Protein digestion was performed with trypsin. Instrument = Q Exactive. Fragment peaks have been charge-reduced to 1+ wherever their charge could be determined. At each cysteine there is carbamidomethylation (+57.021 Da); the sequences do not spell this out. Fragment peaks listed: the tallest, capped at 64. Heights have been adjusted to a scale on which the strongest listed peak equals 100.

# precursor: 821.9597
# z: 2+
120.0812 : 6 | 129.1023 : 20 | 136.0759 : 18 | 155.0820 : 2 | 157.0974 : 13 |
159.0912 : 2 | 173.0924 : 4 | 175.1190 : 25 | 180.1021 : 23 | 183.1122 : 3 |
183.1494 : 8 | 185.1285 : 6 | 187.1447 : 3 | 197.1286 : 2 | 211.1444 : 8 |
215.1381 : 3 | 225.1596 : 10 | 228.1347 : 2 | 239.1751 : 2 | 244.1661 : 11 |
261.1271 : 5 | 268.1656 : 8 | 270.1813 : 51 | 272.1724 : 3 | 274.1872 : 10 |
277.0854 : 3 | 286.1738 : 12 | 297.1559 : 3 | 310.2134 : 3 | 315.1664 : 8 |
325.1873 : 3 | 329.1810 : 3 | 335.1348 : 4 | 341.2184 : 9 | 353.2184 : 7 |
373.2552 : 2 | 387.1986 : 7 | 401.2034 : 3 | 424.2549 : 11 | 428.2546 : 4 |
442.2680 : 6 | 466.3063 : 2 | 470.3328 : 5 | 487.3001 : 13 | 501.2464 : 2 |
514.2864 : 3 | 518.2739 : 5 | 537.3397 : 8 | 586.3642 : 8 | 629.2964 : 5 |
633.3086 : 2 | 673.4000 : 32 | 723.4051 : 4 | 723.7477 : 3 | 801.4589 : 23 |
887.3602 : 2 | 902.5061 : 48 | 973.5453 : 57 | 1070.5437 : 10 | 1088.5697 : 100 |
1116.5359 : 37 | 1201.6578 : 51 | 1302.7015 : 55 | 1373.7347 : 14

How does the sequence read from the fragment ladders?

Converting the precursor at m/z 821.9597 (2+) to neutral mass gives 1641.905 Da.

Series: y; read from: C-terminus; start: water plus a proton (19.018):
y1 175.1190: +156.1012 = R
y2 274.1872: +99.0682 = V
y3 373.2552: +99.0680 = V
y4 487.3001: +114.0449 = N
y5 586.3642: +99.0641 = V
y6 673.4000: +87.0358 = S
y7 801.4589: +128.0589 = Q
y8 902.5061: +101.0472 = T
y9 973.5453: +71.0392 = A
y10 1088.5697: +115.0244 = D
y11 1201.6578: +113.0881 = L/I
y12 1302.7015: +101.0437 = T
y13 1373.7347: +71.0332 = A
From the last y ion to the whole peptide (MH+): 269.18 = tentatively L/I + R, order unknown

Series: b; read from: N-terminus; start: a proton (1.007):
b(n) 157.0974: +156.0901 = tentatively R, or G + V, order unknown
b(n) 270.1813: +113.0839 = L/I
b(n) 341.2184: +71.0371 = A
b(n) 442.2680: +101.0496 = T

What the steps support is (156.0901 Da)LATLDATQSVNVVR; they leave the rest open. Mass does not tell L from I, so L stands for either.

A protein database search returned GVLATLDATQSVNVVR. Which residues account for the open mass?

GV accounts for the 156.0901 gap (calc. 156.090).
Total: 1641.905 Da calculated, 1641.905 Da from the precursor.

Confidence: 99%
Annotation: 129.10 a2 | 155.08 int. AT-H2O | 157.10 b2 | 173.09 int. AT | 175.12 y1 | 185.13 int. LA | 187.14 int. TL-CO | 197.13 int. TL-H2O | 215.14 int. TL | 268.17 int. LAT-H2O | 270.18 b3 | 274.19 y2 | 286.17 int. LAT | 297.16 int. QSV-H2O | 315.17 int. QSV | 341.22 b4 | 373.26 y3 | 401.20 int. ATLD | 424.25 b5-H2O | 442.27 b5 | 487.30 y4 | 537.34 b6-H2O | 586.36 y5 | 673.40 y6 | 723.41 b8-H2O | 801.46 y7 | 902.51 y8 | 973.55 y9 | 1088.57 y10 | 1201.66 y11 | 1302.70 y12 | 1373.73 y13